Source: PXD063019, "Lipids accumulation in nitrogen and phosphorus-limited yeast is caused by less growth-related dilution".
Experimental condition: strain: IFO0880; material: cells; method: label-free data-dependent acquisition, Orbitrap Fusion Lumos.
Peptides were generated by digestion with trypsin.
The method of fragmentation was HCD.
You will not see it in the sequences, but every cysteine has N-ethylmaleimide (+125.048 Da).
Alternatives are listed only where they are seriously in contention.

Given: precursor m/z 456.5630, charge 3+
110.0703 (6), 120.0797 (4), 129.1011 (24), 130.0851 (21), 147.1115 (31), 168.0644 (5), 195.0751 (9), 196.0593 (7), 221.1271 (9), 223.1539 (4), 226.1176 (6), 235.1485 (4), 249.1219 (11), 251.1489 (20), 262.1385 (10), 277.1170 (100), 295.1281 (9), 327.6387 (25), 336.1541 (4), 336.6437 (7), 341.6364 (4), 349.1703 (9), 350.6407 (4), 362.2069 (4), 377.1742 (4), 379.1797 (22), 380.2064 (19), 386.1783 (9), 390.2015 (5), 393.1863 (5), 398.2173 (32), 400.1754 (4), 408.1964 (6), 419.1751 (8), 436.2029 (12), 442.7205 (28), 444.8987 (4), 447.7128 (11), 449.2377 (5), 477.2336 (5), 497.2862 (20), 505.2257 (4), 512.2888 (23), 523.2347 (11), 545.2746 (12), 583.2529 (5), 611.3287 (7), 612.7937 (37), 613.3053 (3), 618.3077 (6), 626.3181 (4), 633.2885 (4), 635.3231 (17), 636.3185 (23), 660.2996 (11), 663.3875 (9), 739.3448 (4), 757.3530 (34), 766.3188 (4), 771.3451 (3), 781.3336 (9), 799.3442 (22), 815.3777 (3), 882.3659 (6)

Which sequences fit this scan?
HLFVNPDCGLK
Probability correct: 99%

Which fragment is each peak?
m/z 110.0703: imm(H)
m/z 120.0797: imm(F)
m/z 129.1011: y_1-H2O
m/z 130.0851: y_1-NH3
m/z 147.1115: y_1
m/z 223.1539: a_2
m/z 251.1489: b_2
m/z 379.1797: y_6++
m/z 380.2064: b_3-H2O
m/z 398.2173: b_3
m/z 436.2029: y_7++
m/z 497.2862: b_4
m/z 545.2746: y_4
m/z 611.3287: b_5
m/z 660.2996: y_5
m/z 739.3448: y_6-H2O
m/z 757.3530: y_6

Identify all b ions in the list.
b2, b3, b4 and b5.

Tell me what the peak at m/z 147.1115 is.
The peak at m/z 147.1115 is assigned to y_1, which represents the last residue (K), charge 1+.

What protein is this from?
5-methyltetrahydropteroyltriglutamate--homocysteine S-methyltransferase (AAT19DRAFT_9825, A0A2T0A131, Rhodotorula toruloides), residues 731 to 741; the same sequence is also encoded elsewhere (other genes: 2).